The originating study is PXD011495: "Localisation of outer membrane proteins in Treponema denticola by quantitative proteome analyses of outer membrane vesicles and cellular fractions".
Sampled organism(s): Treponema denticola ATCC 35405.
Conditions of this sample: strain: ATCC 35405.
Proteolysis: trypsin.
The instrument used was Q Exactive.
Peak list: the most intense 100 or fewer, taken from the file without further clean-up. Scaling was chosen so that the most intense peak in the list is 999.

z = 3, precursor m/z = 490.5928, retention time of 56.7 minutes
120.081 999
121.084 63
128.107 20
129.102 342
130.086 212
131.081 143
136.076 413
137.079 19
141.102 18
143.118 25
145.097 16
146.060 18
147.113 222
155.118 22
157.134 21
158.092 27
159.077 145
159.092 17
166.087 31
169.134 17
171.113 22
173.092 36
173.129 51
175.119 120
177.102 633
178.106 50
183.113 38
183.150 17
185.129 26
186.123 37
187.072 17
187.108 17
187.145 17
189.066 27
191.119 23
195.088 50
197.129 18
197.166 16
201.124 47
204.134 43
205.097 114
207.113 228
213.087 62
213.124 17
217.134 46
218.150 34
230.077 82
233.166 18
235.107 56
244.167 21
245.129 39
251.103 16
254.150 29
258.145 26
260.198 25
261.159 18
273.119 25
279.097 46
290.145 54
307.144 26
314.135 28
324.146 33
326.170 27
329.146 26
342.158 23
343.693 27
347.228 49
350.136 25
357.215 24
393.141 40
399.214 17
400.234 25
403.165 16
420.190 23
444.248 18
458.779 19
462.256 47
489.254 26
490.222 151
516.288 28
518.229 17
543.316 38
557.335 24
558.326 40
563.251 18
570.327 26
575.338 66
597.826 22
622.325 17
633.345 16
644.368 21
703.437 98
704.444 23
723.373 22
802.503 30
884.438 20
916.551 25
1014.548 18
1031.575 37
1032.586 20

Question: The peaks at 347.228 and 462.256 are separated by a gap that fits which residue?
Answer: Gap of 115.028 observed, consistent with residue mass 115.027 for aspartate (D).

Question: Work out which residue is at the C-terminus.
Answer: K (lysine).

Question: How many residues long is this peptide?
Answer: The peptide is 13 residues long.

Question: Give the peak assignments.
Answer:
120.081 → F immonium
121.084 → F immonium iso1
129.102 → y1-H2O
130.086 → y1-NH3
136.076 → Y immonium
137.079 → Y immonium iso1
147.113 → y1
173.129 → int SI-CO
177.102 → a2
178.106 → a2 iso1
183.113 → int SI-H2O
201.124 → int SI
205.097 → b2
207.113 → int AY-CO
230.077 → int DN
235.107 → int AY
251.103 → int YD-CO
260.198 → y2
279.097 → int YD
329.146 → int DNV
347.228 → y3
350.136 → int AYD
357.215 → int KID
393.141 → int YDN
444.248 → y4-H2O
458.779 → y8++
462.256 → y4
516.288 → y9++
557.335 → y5-H2O
575.338 → y5
597.826 → y10++
633.345 → y11++
703.437 → y6
704.444 → y6 iso1
802.503 → y7
916.551 → y8
1014.548 → y9-NH3
1031.575 → y9
1032.586 → y9 iso1

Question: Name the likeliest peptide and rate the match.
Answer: GFAYDNVKIDSIK [firm]

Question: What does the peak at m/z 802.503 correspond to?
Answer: Ion y7 is the peak at m/z 802.503: the last 7 residues (VKIDSIK), charge 1+.